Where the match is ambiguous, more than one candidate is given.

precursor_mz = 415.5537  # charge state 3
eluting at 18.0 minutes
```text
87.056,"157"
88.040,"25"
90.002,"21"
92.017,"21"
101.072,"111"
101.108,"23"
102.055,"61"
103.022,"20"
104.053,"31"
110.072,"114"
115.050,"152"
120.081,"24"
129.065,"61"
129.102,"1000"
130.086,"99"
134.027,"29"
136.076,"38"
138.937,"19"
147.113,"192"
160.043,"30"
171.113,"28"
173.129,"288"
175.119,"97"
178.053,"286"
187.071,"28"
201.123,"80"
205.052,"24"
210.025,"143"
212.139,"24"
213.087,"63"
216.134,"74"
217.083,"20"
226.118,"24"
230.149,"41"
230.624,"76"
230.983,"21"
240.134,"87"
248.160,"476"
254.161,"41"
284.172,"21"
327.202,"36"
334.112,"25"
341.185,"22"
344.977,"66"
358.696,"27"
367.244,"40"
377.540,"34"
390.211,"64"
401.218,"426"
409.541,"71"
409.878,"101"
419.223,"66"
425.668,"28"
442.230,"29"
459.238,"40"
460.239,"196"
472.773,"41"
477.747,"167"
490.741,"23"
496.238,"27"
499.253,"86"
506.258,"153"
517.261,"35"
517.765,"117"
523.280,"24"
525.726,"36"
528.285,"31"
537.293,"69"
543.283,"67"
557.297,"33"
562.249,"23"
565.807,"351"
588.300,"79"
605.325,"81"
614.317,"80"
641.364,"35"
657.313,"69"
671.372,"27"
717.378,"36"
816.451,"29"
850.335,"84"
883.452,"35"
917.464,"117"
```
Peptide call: [Carbamyl]-AGEKVEKPDTK (fairly confident)
Molecular formula: C52H89N15O20; Calculated monoisotopic mass: 1243.6408 Da; Error: -1.3 ppm; Explained intensity: 47%; Protein's organism: Homo sapiens; Residues the ladder does not order: P8-D9
Identified fragments:
| m/z | ion |
|---|---|
| 129.102 | y1-H2O |
| 248.160 | y2 |
| 565.807 | y10^2 |
| 460.239 | y4 |
| 147.113 | y1 |
| 87.056 | a1 |
| 115.050 | b1 |
| 409.878 | prec-NH3^3 |
| 130.086 | y1-NH3 |
| 499.253 | b9^2 |
| 230.624 | y4^2 |
| 657.313 | b6 |
| 537.293 | y9^2 |
| 102.055 | Imm-E |
| 230.149 | y2-H2O |
| 472.773 | y8^2 |
| 717.378 | y6 |
| 377.540 | y10^3 |
| 557.297 | y10-NH3^2 |
| 528.285 | b5 |
| 816.451 | y7 |
| 442.230 | y4-H2O |
| 88.040 | Imm-D |
| 490.741 | b9-NH3^2 |
| 101.108 | Imm-K |
| 341.185 | int. KPD |

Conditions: The sample comes from Homo sapiens. Experimental condition: strain: HEK293T; material: cells; genotype: FLAG-KAP1 overexpression. Digest: trypsin. Mass spectrometer Q Exactive, fragmentation HCD.